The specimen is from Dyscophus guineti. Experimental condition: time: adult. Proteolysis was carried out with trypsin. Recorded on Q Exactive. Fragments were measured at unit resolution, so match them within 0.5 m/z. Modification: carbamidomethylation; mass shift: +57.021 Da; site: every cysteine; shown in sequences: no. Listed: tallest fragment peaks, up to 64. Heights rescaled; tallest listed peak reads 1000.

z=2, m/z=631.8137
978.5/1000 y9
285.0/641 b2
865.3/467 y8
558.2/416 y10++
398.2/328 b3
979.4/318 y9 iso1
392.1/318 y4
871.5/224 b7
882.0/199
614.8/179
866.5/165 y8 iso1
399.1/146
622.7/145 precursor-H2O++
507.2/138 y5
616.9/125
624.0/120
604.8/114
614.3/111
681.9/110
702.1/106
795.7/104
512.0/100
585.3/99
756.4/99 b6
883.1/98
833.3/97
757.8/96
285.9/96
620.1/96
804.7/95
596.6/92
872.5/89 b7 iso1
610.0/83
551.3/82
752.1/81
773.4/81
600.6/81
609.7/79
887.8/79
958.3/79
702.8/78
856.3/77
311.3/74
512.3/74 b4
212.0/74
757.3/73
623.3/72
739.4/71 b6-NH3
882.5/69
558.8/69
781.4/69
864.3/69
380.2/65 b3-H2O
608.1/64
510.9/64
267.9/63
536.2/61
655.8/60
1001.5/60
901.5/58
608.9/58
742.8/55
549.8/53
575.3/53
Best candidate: FHINLMN[+0.9840]SGTK, 0.98
Modifications: deamidation on N7; Molecular formula: C55H87N15O17S; Calculated monoisotopic mass: 1261.6125 Da; Precursor mass error: +0.3 ppm; Matched intensity: 52%; Cleavages seen: 6 of 10; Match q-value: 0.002; Neutral mass: 1261.613 Da; Order not shown by the fragments: L5-M6, S8-K11